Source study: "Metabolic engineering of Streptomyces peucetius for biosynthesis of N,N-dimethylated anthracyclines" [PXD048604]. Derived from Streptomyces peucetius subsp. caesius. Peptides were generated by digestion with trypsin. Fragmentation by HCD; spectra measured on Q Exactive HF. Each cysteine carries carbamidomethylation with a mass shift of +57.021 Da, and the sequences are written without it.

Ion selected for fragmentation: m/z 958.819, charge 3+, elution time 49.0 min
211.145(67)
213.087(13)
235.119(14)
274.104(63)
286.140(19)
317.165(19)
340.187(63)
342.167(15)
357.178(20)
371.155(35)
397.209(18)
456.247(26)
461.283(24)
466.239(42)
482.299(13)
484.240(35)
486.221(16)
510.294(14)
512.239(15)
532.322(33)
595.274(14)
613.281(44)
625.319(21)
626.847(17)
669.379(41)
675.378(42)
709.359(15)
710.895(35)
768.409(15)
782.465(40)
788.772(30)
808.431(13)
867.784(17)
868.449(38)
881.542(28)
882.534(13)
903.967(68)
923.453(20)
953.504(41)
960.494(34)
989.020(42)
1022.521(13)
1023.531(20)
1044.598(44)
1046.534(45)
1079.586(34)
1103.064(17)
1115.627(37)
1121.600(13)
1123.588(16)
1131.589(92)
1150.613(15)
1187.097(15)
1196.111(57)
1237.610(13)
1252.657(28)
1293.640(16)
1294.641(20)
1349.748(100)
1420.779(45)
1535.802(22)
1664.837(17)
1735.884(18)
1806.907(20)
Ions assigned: y4 (461.283), y5 (532.322), y6 (669.379), y7 (782.465), y8 (881.542), y9 (1044.598), y10 (1115.627), y11^2 (626.847), y12 (1349.748), y12^2 (675.378), y13 (1420.779), y13^2 (710.895), y14 (1535.802), y14^2 (768.409), y15 (1664.837), y16 (1735.884), y16^2 (868.449), y17 (1806.907), y17^2 (903.967), y18^2 (953.504), y19^2 (989.020), y20^2 (1046.534), y21^2 (1103.064), y22^2 (1131.589), y23^2 (1196.111), y24^2 (1252.657), y25^3 (867.784), b3 (274.104), b4 (371.155), b5 (484.240), b6 (613.281), y23-18^2 (1187.097), b6-18 (595.274), a5 (456.247), int(PI) (211.145), int(DP) (213.087), int(PH) (235.119), int(GLD) (286.140), int(PIE) (340.187), int(GLDA) (357.178), int(PIEG) (397.209), int(PIEGL) (510.294), int(PIEGLD) (625.319)
Best hit: TGDPIEGLDAVAAEDAPHAYVLHAGTKR [0.99]
Mods: none
Molecular formula: C125H196N36O42
Monoisotopic mass: 2873.4308 Da
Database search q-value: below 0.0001
Observed mass: 2873.435 Da
Order not shown by the fragments: T1-D3, G25-R28